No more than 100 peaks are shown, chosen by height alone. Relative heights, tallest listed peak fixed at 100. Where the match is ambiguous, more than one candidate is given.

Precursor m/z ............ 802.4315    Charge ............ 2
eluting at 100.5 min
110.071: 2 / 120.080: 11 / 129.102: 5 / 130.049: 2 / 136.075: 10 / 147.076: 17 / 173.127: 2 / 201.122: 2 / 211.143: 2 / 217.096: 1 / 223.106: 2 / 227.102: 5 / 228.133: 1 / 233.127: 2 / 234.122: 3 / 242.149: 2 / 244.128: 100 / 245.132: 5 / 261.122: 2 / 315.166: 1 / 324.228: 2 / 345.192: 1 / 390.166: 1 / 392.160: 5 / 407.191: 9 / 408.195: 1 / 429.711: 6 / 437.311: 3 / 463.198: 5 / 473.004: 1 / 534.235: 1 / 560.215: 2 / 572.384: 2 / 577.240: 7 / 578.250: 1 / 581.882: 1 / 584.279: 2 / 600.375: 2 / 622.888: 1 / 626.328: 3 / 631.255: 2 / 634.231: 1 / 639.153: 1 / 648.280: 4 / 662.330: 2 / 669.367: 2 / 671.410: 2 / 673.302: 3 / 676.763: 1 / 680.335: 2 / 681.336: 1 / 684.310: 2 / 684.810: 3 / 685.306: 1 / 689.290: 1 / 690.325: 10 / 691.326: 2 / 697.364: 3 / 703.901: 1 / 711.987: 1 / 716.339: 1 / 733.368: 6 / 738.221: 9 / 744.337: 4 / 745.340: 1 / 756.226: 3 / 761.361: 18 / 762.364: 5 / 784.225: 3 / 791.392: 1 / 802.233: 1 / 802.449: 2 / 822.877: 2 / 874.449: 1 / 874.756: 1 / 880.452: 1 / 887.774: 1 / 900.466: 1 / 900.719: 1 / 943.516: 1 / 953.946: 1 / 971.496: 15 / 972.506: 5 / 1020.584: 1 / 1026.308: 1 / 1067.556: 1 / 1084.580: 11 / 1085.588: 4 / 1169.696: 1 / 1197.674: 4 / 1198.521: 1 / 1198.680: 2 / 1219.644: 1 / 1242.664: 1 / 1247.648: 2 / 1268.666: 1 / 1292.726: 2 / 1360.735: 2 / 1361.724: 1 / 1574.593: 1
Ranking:
- APFM(ox)ANIPLLLYPQ (prob. 0.99)
Monoisotopic mass: 1602.8480 Da; Explained intensity: 73%; Backbone bonds with an ion: 9 of 13; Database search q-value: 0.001; Protein match: Prosaposin (PSAP, P07602); Residues: 169-182; Taxon: Homo sapiens; Precursor neutral mass: 1602.848 Da; Residues whose order the peaks leave open: A1-M4, P8-L9
Ions assigned: 244.128 (y2); 761.361 (b7); 147.076 (y1); 971.496 (b9); 120.080 (imm(F)); 1084.580 (b10); 136.075 (imm(Y)); 690.325 (int PFM(ox)ANI); 407.191 (y3); 577.240 (int PFM(ox)AN); 733.368 (a7); 245.132 (y2 M+1); 227.102 (y2-NH3); 972.506 (b9 M+1); 762.364 (b7 M+1); 463.198 (b4); 392.160 (int PFM(ox)); 744.337 (b7-NH3); 1197.674 (b11); 1085.588 (b10 M+1); 648.280 (b6); 697.364 (b7-CH4SO); 437.311 (int IPLL); 324.228 (int IPL); 261.122 (int YP); 691.326 (int PFM(ox)ANI M+1); 130.049 (y1-NH3); 211.143 (int IP); 233.127 (int YP-CO); 631.255 (b6-NH3); 1198.680 (b11 M+1); 584.279 (b6-CH4SO); 1360.735 (b12); 600.375 (int PLLLY); 1067.556 (b10-NH3); 534.235 (b5); 228.133 (int NI); 390.166 (y3-NH3); 1020.584 (b10-CH4SO); 408.195 (y3 M+1); 745.340 (b7-NH3 M+1)

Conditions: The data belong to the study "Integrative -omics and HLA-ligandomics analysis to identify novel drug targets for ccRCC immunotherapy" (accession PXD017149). Sample source (organism): Homo sapiens. HLA ligandomics of clear cell renal cell carcinoma tumors, paired non-tumor kidney tissue and benign tissues was used to find tumor-exclusive HLA-presented peptides. These were intersected with ccRCC-enriched pathway genes from transcriptomics to propose immunotherapy targets. Conditions of this sample: material: tumor tissue; clinical group: clear cell renal cell carcinoma; extract: HLA class II peptides (Tü39 and L243 immunoprecipitation). The peptides were analyzed without enzymatic digestion. Setup: LTQ Orbitrap, HCD.